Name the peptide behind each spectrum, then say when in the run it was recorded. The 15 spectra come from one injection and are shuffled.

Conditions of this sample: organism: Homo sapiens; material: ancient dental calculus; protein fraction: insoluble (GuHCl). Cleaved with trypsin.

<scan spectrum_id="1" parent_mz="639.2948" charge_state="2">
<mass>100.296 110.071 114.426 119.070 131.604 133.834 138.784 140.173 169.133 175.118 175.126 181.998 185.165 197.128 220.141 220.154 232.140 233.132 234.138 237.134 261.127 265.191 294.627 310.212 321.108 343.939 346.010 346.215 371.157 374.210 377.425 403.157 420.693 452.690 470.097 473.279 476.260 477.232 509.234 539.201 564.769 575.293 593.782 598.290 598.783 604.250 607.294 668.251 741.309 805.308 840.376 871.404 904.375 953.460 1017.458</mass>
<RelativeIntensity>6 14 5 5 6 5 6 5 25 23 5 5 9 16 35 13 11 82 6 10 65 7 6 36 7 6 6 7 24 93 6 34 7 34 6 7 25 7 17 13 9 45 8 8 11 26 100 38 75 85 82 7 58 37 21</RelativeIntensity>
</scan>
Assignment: M[Oxidation]LIVHEC[Carbamidomethyl]M[Oxidation]GR (confident, 99%)
Peak annotations: 110.071 (imm H); 175.118 (y1); 197.128 (b2-CH4SO); 232.140 (y2); 233.132 (a2); 237.134 (internal VH); 261.127 (b2); 310.212 (b3-CH4SO); 346.215 (a3); 371.157 (y6-CH4SO++); 374.210 (b3); 403.157 (y6++); 420.693 (y7-CH4SO++); 452.690 (y7++); 473.279 (b4); 477.232 (y8-CH4SO++); 509.234 (y8++); 539.201 (y4); 604.250 (y5-CH4SO); 607.294 (p-CH4SO++); 668.251 (y5); 741.309 (y6-CH4SO); 805.308 (y6); 840.376 (y7-CH4SO); 904.375 (y7); 953.460 (y8-CH4SO); 1017.458 (y8)
RT (min): 7.9

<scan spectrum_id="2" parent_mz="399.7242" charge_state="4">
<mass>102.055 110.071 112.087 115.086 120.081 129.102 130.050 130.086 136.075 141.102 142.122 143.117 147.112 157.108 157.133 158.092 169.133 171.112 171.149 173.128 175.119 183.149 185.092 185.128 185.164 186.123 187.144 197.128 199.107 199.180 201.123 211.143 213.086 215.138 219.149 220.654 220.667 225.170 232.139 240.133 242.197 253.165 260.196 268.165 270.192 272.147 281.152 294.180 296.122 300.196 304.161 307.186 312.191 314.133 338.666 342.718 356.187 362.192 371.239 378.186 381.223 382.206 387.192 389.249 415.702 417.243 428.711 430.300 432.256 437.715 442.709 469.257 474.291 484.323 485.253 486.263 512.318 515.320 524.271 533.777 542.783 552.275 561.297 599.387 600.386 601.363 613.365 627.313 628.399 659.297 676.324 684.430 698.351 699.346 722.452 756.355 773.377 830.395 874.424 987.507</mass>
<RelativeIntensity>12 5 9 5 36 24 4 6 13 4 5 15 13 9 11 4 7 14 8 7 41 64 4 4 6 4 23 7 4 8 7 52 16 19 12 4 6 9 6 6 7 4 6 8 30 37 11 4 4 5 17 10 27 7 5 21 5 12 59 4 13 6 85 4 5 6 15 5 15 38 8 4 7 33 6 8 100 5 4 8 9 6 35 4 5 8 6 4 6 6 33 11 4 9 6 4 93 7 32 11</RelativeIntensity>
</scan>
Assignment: RLELPLTPDEKER (confident, 99%)
Peak annotations: 102.055 (imm E); 112.087 (imm R-NH3); 157.108 (y1-H2O); 158.092 (y1-NH3); 171.112 (internal TP-CO); 175.119 (y1); 183.149 (internal LP-CO); 185.092 (internal PD-CO); 187.144 (internal LT-CO); 197.128 (internal LT-H2O); 199.107 (internal TP); 211.143 (internal LP); 213.086 (internal PD); 215.138 (internal LT); 242.197 (a2); 253.165 (b2-NH3); 270.192 (b2); 272.147 (y4-H2O++); 281.152 (y4++); 294.180 (internal PLT-H2O); 296.122 (internal TPD-H2O); 304.161 (y2); 312.191 (internal PLT); 314.133 (internal TPD); 338.666 (y5++); 362.192 (y9+++); 371.239 (a3); 378.186 (y6-H2O++); 381.223 (b3-H2O); 382.206 (b3-NH3); 387.192 (y6++); 428.711 (y7-H2O++); 432.256 (y3); 437.715 (y7++); 484.323 (a4); 485.253 (y8-H2O++); 512.318 (b4); 524.271 (internal PLTPD); 533.777 (y9-H2O++); 542.783 (y9++); 561.297 (y4); 659.297 (y5-NH3); 676.324 (y5); 722.452 (b6); 756.355 (y6-NH3); 773.377 (y6); 874.424 (y7); 987.507 (y8)
RT (min): 23.6

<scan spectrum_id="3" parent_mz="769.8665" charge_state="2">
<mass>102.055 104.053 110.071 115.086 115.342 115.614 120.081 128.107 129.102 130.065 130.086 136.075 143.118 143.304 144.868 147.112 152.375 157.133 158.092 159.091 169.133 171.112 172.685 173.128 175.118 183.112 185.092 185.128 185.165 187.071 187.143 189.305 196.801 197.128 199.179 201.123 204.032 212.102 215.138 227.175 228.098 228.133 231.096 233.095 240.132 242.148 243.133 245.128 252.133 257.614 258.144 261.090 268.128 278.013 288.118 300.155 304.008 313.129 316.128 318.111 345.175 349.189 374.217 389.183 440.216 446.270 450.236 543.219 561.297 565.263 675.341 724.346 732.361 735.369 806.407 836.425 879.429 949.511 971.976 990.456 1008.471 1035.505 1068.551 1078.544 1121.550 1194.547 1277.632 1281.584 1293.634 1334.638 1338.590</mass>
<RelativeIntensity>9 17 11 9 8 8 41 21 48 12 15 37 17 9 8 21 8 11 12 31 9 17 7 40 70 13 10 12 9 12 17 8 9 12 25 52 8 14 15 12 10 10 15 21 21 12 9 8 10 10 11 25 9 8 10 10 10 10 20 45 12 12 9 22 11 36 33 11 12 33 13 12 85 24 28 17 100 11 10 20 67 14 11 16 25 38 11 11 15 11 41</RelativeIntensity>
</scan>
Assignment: VTGSWEFGNDSALR (confident, 99%)
Peak annotations: 102.055 (imm E); 120.081 (imm F); 157.133 (internal AL-CO); 158.092 (y1-NH3); 159.091 (imm W); 173.128 (a2); 175.118 (y1); 183.112 (b2-H2O); 185.128 (internal AL); 201.123 (b2); 240.132 (b3-H2O); 258.144 (b3); 316.128 (internal WE); 345.175 (b4); 440.216 (y8++); 446.270 (y4); 561.297 (y5); 675.341 (y6); 732.361 (y7); 879.429 (y8); 990.456 (y9-H2O); 1008.471 (y9); 1194.547 (y10); 1281.584 (y11); 1338.590 (y12)
RT (min): 36.2

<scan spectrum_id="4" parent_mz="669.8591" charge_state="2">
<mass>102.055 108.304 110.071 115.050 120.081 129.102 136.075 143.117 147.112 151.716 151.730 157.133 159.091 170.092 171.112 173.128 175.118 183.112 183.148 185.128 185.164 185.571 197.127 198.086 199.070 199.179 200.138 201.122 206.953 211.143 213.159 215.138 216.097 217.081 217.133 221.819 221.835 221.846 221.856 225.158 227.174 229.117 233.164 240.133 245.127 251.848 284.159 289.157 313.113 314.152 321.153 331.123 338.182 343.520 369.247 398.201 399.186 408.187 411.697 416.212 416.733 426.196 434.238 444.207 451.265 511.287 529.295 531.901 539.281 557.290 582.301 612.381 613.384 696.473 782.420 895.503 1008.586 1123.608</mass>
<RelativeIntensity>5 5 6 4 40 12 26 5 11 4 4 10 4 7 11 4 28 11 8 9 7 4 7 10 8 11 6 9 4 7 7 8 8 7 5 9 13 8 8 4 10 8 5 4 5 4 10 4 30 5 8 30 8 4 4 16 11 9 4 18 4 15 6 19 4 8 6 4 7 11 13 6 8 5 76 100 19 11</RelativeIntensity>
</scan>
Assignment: GGTDILISMIYR (confident, 99%)
Peak annotations: 115.050 (b2); 136.075 (imm Y); 173.128 (internal IS-CO); 175.118 (y1); 183.112 (internal IS-H2O); 198.086 (b3-H2O); 199.070 (internal TD-H2O); 199.179 (internal IL-CO); 201.122 (internal IS); 216.097 (b3); 217.081 (internal TD); 227.174 (internal IL); 229.117 (internal DI); 313.113 (b4-H2O); 321.153 (y2-NH3); 331.123 (b4); 338.182 (y2); 416.212 (a5); 426.196 (b5-H2O); 434.238 (y3-NH3); 444.207 (b5); 451.265 (y3); 529.295 (a6); 539.281 (b6-H2O); 557.290 (b6); 582.301 (y4); 782.420 (y6); 895.503 (y7); 1008.586 (y8); 1123.608 (y9)
RT (min): 47.5

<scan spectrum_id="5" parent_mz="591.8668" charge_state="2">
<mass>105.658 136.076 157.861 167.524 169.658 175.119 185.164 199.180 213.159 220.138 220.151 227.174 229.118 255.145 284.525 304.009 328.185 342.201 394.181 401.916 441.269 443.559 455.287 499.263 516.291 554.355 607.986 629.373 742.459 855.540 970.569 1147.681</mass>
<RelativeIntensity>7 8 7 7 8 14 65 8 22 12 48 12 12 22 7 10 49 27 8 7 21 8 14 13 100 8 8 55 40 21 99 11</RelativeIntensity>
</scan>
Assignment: VIDLLIPFPR (confident, 99%)
Peak annotations: 175.119 (y1); 185.164 (a2); 199.180 (internal LL-CO); 213.159 (b2); 227.174 (internal LL); 229.118 (internal ID); 255.145 (y2-NH3); 328.185 (b3); 342.201 (internal IDL); 441.269 (b4); 455.287 (internal IDLL); 499.263 (y4-NH3); 516.291 (y4); 554.355 (b5); 629.373 (y5); 742.459 (y6); 855.540 (y7); 970.569 (y8)
RT (min): 48.0

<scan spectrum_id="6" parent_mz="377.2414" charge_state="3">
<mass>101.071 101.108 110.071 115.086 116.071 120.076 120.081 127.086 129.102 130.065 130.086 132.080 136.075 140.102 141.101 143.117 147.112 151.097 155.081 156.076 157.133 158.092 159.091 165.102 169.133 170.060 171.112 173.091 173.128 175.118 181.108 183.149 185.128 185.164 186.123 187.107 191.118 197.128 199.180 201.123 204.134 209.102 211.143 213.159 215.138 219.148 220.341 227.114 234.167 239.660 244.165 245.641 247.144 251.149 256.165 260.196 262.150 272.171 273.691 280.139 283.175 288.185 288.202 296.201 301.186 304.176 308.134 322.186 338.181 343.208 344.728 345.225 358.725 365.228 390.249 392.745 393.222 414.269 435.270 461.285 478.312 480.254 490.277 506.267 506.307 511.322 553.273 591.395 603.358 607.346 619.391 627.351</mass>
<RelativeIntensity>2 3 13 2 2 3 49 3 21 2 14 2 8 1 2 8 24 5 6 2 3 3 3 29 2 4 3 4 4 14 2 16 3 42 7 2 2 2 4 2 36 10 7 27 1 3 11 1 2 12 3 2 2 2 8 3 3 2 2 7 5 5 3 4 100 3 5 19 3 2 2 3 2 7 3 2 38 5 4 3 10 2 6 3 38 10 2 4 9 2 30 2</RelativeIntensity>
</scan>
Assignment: IAHALLPIPGK (confident, 99%)
Peak annotations: 101.108 (imm K); 110.071 (imm H); 127.086 (internal PG-CO); 129.102 (y1-H2O); 130.086 (y1-NH3); 147.112 (y1); 151.097 (y3++); 155.081 (internal PG); 157.133 (a2); 181.108 (internal AH-CO); 183.149 (internal LP-CO); 185.128 (b2); 186.123 (y2-H2O); 187.107 (y2-NH3); 204.134 (y2); 209.102 (internal AH); 211.143 (internal LP); 256.165 (y5++); 280.139 (internal AHA); 283.175 (y3-H2O); 301.186 (y3); 304.176 (b3-H2O); 322.186 (b3); 358.725 (b7++); 365.228 (a4); 393.222 (b4); 414.269 (y4); 435.270 (internal HALL); 478.312 (a5); 506.307 (b5); 511.322 (y5); 591.395 (a6); 619.391 (b6)
RT (min): 25.5

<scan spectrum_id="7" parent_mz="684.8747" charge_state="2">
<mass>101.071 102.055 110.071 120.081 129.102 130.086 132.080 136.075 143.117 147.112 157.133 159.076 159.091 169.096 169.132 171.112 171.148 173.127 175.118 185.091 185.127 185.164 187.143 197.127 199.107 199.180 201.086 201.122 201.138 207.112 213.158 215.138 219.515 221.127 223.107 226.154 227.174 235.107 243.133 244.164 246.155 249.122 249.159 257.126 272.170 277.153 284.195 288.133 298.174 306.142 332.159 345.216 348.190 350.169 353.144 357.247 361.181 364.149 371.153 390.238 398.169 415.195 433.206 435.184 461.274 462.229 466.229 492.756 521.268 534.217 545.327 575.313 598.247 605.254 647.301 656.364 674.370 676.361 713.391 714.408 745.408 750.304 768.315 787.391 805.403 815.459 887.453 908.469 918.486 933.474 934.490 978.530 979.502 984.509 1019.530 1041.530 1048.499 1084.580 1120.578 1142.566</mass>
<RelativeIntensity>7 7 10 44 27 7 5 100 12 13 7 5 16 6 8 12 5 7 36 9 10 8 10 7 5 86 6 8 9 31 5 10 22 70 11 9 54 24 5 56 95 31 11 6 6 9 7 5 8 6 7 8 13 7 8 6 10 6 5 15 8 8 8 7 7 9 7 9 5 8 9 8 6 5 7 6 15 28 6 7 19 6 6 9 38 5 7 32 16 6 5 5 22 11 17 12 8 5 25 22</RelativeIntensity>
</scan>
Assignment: LLYAYAESTIPK (confident, 99%)
Peak annotations: 102.055 (imm E); 129.102 (y1-H2O); 130.086 (y1-NH3); 136.075 (imm Y); 147.112 (y1); 199.180 (a2); 226.154 (y2-H2O); 227.174 (b2); 244.164 (y2); 306.142 (internal AYA); 348.190 (internal LYA); 357.247 (y3); 364.149 (internal YAE); 390.238 (b3); 398.169 (internal YAY); 435.184 (internal AYAE); 461.274 (b4); 545.327 (y5); 656.364 (y6-H2O); 674.370 (y6); 676.361 (p-NH3++); 745.408 (y7); 908.469 (y8); 979.502 (y9); 1142.566 (y10)
RT (min): 36.2

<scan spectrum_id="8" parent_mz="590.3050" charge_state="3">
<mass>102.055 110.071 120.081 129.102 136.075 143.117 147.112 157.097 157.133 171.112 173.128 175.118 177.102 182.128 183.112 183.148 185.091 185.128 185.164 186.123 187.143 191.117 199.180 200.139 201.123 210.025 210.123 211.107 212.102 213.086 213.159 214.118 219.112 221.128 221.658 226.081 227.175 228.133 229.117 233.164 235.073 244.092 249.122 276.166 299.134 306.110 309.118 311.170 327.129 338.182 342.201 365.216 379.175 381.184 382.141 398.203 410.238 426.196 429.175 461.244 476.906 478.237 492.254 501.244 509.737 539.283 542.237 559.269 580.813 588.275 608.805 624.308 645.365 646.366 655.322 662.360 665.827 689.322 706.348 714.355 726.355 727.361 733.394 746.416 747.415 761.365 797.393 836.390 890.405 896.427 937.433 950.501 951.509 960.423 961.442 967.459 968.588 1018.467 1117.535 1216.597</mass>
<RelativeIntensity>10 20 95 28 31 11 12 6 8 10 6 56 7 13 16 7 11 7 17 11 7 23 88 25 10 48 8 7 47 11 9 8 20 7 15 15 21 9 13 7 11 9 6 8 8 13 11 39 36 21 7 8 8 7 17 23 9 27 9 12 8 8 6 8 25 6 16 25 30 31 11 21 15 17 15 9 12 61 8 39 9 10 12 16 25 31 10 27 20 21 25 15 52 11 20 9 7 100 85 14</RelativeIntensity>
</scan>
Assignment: ILDPNVVGAEHYNTAR (confident, 99%)
Peak annotations: 102.055 (imm E); 110.071 (imm H); 136.075 (imm Y); 175.118 (y1); 199.180 (a2); 227.175 (b2); 228.133 (internal VGA); 311.170 (internal PNV); 327.129 (internal DPN); 342.201 (b3); 381.184 (y6++); 410.238 (internal PNVV); 426.196 (internal DPNV); 461.244 (y4); 509.737 (y9++); 559.269 (y10++); 608.805 (y11++); 624.308 (y5); 665.827 (y12++); 714.355 (y13++); 761.365 (y6); 890.405 (y7); 961.442 (y8); 1018.467 (y9); 1117.535 (y10); 1216.597 (y11)
RT (min): 25.4

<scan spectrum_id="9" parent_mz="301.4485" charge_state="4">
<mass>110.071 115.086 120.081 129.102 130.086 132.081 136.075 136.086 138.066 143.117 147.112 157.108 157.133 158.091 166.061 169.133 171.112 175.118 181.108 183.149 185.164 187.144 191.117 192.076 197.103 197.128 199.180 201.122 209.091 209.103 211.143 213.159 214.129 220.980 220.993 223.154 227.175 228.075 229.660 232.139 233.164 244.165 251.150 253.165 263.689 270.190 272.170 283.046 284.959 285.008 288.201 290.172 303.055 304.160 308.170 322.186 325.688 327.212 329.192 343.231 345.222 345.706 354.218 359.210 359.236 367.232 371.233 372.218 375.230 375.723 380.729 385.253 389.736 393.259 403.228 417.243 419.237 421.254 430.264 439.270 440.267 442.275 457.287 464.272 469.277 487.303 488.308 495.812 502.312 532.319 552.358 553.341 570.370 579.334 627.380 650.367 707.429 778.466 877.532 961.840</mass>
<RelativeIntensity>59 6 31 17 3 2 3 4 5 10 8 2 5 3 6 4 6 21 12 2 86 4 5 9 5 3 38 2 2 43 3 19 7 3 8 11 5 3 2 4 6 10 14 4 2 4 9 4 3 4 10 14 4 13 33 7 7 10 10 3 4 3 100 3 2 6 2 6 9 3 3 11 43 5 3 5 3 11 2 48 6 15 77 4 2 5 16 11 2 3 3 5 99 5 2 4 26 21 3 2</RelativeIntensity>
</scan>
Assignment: VIIVAHLGRPK (confident, 99%)
Peak annotations: 110.071 (imm H); 129.102 (y1-H2O); 130.086 (y1-NH3); 143.117 (internal VA-CO); 147.112 (y1); 171.112 (internal VA); 181.108 (internal AH-CO); 185.164 (a2); 199.180 (internal II-CO); 209.103 (internal AH); 213.159 (b2); 214.129 (internal GR); 223.154 (internal HL-CO); 227.175 (internal II); 244.165 (y2); 251.150 (internal HL); 308.170 (internal VAH); 322.186 (internal AHL); 327.212 (internal LGR); 345.706 (y6-NH3++); 354.218 (y6++); 389.736 (y7++); 421.254 (internal IVAH); 439.270 (y8++); 457.287 (y4); 464.272 (internal HLGR); 487.303 (y9-NH3++); 495.812 (y9++); 552.358 (y10++); 553.341 (y5-NH3); 570.370 (y5); 707.429 (y6); 778.466 (y7); 877.532 (y8)
RT (min): 16.8

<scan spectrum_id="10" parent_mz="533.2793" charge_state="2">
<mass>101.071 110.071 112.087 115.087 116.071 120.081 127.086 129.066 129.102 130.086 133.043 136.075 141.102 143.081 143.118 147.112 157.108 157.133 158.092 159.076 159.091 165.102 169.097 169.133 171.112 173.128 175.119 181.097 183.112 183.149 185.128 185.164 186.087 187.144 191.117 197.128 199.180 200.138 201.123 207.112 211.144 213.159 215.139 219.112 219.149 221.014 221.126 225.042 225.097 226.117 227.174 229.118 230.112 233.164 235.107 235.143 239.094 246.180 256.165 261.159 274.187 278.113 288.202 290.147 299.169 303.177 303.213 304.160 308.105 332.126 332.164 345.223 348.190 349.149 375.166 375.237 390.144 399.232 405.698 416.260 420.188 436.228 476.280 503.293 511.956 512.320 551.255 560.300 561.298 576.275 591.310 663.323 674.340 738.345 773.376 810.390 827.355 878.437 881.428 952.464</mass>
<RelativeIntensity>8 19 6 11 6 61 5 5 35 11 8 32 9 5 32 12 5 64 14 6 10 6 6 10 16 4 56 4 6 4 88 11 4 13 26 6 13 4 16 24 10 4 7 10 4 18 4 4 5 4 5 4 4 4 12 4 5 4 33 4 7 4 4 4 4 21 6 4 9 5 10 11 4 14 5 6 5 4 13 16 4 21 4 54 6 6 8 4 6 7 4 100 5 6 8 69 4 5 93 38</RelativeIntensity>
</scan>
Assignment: LAAFC[Carbamidomethyl]SAAVR (confident, 99%)
Peak annotations: 112.087 (imm R-NH3); 115.087 (internal AA-CO); 120.081 (imm F); 133.043 (imm C(cam)); 143.081 (internal AA); 143.118 (internal AV-CO); 157.108 (y1-H2O); 157.133 (a2); 158.092 (y1-NH3); 159.076 (internal SA); 171.112 (internal AV); 175.119 (y1); 185.128 (b2); 191.117 (internal AF-CO); 219.112 (internal AF); 230.112 (internal SAA); 256.165 (b3); 274.187 (y2); 290.147 (internal AAF); 308.105 (internal FC[Carbamidomethyl]); 332.164 (y6++); 345.223 (y3); 390.144 (internal C[Carbamidomethyl]SAA); 399.232 (y4-NH3); 405.698 (y7++); 416.260 (y4); 503.293 (y5); 663.323 (y6); 810.390 (y7); 881.428 (y8); 952.464 (y9)
RT (min): 23.0

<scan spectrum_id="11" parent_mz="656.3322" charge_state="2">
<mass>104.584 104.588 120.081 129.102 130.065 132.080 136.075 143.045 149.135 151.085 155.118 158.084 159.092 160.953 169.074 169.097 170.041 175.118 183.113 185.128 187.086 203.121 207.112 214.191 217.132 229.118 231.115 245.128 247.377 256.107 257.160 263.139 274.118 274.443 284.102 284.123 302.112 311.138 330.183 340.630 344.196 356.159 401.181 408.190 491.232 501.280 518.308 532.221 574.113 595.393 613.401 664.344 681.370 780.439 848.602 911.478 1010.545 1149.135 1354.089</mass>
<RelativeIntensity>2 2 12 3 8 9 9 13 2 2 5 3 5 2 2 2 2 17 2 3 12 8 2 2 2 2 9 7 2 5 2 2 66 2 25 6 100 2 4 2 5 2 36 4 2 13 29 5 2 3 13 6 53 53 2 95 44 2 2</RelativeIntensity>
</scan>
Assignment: DWVMVYPFVR (confident, 99%)
Peak annotations: 120.081 (imm F); 136.075 (imm Y); 159.092 (imm W); 175.118 (y1); 203.121 (internal VM-CO); 217.132 (internal PF-CO); 231.115 (internal VM); 245.128 (internal PF); 257.160 (y2-NH3); 263.139 (internal VY); 274.118 (a2); 284.102 (b2-H2O); 302.112 (b2); 330.183 (internal VMV); 344.196 (internal PFV); 401.181 (b3); 408.190 (internal YPF); 491.232 (internal MVYP); 501.280 (y4-NH3); 518.308 (y4); 532.221 (b4); 664.344 (y5-NH3); 681.370 (y5); 780.439 (y6); 911.478 (y7); 1010.545 (y8)
RT (min): 48.7

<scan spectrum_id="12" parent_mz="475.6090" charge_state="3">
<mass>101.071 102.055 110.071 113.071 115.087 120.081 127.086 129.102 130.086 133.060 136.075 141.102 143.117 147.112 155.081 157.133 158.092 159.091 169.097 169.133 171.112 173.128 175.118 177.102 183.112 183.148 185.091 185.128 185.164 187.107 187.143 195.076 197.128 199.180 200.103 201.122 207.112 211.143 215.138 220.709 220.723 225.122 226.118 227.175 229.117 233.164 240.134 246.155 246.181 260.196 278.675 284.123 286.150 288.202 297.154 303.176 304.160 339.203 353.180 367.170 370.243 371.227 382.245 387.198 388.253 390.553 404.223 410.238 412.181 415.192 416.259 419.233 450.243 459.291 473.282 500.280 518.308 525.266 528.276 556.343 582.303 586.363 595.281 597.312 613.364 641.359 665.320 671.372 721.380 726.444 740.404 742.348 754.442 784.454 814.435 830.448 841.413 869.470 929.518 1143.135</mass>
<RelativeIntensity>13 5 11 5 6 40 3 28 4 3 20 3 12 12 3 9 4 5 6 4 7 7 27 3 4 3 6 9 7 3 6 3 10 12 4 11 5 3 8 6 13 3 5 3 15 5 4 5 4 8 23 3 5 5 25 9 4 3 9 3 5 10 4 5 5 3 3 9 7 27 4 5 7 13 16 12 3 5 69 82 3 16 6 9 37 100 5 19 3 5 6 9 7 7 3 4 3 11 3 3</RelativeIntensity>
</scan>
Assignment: REELLIDPAQLK (confident, 99%)
Peak annotations: 101.071 (imm Q); 102.055 (imm E); 129.102 (y1-H2O); 130.086 (y1-NH3); 147.112 (y1); 260.196 (y2); 278.675 (y5++); 284.123 (internal DPA); 286.150 (b2); 297.154 (internal PAQ); 370.243 (y3-H2O); 371.227 (y3-NH3); 387.198 (a3); 388.253 (y3); 410.238 (internal PAQL); 412.181 (internal DPAQ); 415.192 (b3); 459.291 (y4); 500.280 (a4); 528.276 (b4); 556.343 (y5); 613.364 (a5); 641.359 (b5); 671.372 (y6); 726.444 (a6); 754.442 (b6); 784.454 (y7); 869.470 (b7)
Likely co-fragmented peptide: AGTHVEFVLGQIR (3+), giving 175.118 (y1); 288.202 (y2); 367.170 (b4); 416.259 (y3); 473.282 (y4); 586.363 (y5); 595.281 (b6); 742.348 (b7); 841.413 (b8)
RT (min): 34.4

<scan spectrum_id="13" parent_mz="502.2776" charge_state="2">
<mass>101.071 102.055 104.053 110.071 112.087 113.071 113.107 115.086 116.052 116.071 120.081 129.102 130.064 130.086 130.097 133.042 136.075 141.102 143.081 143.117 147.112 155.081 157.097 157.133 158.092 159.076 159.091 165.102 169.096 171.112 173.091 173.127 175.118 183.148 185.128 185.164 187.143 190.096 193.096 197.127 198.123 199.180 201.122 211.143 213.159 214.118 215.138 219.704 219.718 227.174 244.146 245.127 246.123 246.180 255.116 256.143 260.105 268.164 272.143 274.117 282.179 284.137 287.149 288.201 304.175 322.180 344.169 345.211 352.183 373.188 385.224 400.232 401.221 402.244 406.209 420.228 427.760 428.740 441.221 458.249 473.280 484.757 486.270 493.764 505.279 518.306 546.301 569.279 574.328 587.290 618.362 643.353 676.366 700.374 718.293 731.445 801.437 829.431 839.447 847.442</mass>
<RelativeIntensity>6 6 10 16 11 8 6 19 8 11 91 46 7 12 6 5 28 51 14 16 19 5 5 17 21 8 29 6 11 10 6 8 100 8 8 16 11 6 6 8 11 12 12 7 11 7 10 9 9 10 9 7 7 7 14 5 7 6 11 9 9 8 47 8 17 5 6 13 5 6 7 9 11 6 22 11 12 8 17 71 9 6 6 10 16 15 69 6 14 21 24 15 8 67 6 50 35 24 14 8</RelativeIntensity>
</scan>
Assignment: FRLEPWR (confident, 99%)
Peak annotations: 102.055 (imm E); 112.087 (imm R-NH3); 120.081 (imm F); 158.092 (y1-NH3); 159.091 (imm W); 175.118 (y1); 256.143 (internal PW-CO); 284.137 (internal PW); 287.149 (b2-NH3); 304.175 (b2); 322.180 (b5++); 344.169 (y2-NH3); 400.232 (b3-NH3); 420.228 (y6-NH3++); 428.740 (y6++); 441.221 (y3-NH3); 458.249 (y3); 493.764 (p-NH3++); 518.306 (a4); 546.301 (b4); 569.279 (y4-H2O); 587.290 (y4); 643.353 (b5); 700.374 (y5); 801.437 (a6); 829.431 (b6); 839.447 (y6-NH3)
RT (min): 29.4

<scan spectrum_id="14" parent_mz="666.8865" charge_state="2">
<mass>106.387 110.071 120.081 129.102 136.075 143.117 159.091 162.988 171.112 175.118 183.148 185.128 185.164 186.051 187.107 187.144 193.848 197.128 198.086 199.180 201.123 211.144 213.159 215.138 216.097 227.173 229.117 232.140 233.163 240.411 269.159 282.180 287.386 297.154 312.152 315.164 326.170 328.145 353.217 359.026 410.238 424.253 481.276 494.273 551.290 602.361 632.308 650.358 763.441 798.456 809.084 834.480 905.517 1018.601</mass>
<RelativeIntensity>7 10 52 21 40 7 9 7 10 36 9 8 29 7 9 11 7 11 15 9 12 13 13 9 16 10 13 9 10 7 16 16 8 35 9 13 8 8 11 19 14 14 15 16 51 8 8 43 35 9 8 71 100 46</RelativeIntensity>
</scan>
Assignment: GASVLAALVGYVGR (confident, 99%)
Peak annotations: 136.075 (imm Y); 175.118 (y1); 185.128 (internal LA); 185.164 (internal VL-CO); 187.107 (internal SV); 198.086 (b3-H2O); 213.159 (internal VL); 216.097 (b3); 232.140 (y2); 297.154 (b4-H2O); 315.164 (b4); 410.238 (b5-H2O); 481.276 (b6-H2O); 494.273 (y4); 551.290 (y5); 650.358 (y6); 763.441 (y7); 834.480 (y8); 905.517 (y9); 1018.601 (y10)
RT (min): 48.4

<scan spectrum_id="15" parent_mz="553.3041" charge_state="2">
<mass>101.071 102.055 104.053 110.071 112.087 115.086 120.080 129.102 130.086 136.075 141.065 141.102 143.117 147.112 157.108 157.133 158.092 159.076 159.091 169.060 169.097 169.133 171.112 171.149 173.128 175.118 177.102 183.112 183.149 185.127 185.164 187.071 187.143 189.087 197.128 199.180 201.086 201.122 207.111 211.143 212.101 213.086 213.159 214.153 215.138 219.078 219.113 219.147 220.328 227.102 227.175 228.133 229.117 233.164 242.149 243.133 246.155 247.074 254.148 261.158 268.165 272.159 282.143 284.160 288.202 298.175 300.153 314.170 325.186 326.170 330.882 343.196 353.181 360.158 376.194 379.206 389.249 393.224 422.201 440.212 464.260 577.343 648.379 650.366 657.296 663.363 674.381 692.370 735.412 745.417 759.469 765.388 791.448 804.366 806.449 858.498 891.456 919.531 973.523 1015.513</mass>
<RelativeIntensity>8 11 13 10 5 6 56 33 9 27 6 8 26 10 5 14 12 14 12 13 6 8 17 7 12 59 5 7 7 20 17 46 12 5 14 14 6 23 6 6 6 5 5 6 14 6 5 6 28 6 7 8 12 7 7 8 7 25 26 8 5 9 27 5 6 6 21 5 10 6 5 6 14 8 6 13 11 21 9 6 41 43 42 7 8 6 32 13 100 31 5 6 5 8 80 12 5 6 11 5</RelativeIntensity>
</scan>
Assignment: EGLASALAFAR (confident, 99%)
Peak annotations: 102.055 (a1); 112.087 (imm R-NH3); 120.080 (imm F); 143.117 (internal GL-CO); 157.108 (y1-H2O); 157.133 (internal LA-CO); 158.092 (y1-NH3); 159.076 (a2); 169.060 (b2-H2O); 171.112 (internal GL); 175.118 (y1); 185.127 (internal LA); 187.071 (b2); 219.113 (internal AF); 242.149 (internal GLA); 246.155 (y2); 272.159 (a3); 282.143 (b3-H2O); 300.153 (b3); 343.196 (internal LASA); 353.181 (b4-H2O); 376.194 (y3-NH3); 393.224 (y3); 440.212 (b5-H2O); 464.260 (y4); 577.343 (y5); 648.379 (y6); 735.412 (y7); 806.449 (y8); 919.531 (y9)
RT (min): 40.5